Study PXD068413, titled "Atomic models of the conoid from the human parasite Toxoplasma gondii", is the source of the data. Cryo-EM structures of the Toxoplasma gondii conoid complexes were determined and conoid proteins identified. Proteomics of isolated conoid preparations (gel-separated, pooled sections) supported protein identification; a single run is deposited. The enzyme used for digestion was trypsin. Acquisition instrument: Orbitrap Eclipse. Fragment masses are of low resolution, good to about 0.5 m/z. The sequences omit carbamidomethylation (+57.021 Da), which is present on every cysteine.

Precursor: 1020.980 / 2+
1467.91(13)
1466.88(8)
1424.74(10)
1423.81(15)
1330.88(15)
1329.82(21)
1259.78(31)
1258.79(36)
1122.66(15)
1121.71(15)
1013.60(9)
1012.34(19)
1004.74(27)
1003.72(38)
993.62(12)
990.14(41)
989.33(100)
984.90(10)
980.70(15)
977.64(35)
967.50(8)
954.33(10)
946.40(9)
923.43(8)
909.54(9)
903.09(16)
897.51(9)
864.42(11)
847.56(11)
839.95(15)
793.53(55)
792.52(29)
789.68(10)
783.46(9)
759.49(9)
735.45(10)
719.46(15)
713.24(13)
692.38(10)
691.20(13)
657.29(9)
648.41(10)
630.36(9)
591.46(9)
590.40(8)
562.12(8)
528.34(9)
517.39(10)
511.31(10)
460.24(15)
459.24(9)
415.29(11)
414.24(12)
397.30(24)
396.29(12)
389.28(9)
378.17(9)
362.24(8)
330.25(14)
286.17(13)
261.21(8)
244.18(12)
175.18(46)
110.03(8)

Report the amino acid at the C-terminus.
Arginine [R].

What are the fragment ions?
175.18 is y1 +R | 389.28 is y3 +LT | 517.39 is y5 +GA | 735.45 is y7 +AF | 993.62 is y9 +EE | 1121.71 is y10 +Q | 1258.79 is y11 +H | 1329.82 is y12 +A | 1466.88 is y13 +H | 783.46 is b7 | 847.56 is y8-NH3 | 1012.34 is precursor-H2O++ | 110.03 is Imm-H | 1259.78 is y11 13C | 1330.88 is y12 13C

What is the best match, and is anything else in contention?
LADM(ox)QHAHQEEAFGALTR
Probability correct: 0.99
Lower-ranked matches: none

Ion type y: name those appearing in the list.
y1, y3, y5, y7, y9, y10, y11, y12 and y13.

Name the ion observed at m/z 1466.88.
At m/z 1466.88 the ion is y13, which denotes the last 13 residues (HAHQEEAFGALTR), charge 1+.